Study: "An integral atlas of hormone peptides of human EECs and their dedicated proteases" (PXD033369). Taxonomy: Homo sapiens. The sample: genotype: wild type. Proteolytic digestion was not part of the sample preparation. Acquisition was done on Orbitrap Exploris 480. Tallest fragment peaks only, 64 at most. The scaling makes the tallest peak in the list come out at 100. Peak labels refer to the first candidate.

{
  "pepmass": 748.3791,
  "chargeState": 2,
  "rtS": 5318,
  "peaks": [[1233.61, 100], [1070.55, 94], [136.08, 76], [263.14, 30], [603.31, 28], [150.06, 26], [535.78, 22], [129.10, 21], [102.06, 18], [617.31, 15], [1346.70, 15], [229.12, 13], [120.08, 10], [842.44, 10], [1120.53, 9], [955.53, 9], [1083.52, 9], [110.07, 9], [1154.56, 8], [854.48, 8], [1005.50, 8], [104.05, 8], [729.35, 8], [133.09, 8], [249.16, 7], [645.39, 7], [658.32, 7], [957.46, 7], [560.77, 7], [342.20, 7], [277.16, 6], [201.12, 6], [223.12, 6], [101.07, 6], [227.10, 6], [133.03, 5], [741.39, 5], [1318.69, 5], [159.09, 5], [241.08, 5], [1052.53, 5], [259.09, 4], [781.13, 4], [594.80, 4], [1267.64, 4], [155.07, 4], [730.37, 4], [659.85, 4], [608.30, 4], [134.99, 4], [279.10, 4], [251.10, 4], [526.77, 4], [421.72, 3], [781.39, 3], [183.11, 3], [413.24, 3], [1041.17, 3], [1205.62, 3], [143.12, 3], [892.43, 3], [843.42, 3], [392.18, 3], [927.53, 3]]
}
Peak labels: y1 +M (150.06) | y2 +L (263.14) | y9 (1083.52) | y10 +A (1154.56) | y11 +L (1267.64) | b2 +LD (229.12) | b3 +L (342.20) | b4 +A (413.24) | b7 +GRD (741.39) | b8 +L (854.48) | b9 +T (955.53) | b10 +D (1070.55) | b10 2+ (535.78) | b11 +Y (1233.61) | b11 2+ (617.31) | b12 +L (1346.70) | b10-H2O (1052.53) | b10-H2O 2+ (526.77) | b11-H2O 2+ (608.30) | a2 (201.12) | a11 (1205.62) | a12 (1318.69) | YL-CO internal (249.16) | DY-CO internal (251.10) | YL internal (277.16) | DY internal (279.10) | DYL internal (392.18) | Imm-M (104.05) | Imm-Y (136.08)
Top candidate: LDLAGRDLTDYLM - 0.99
Mods: none | Molecular formula: C65H106N16O22S | Mass error: +3.2 ppm | Bond coverage: 9 of 12 | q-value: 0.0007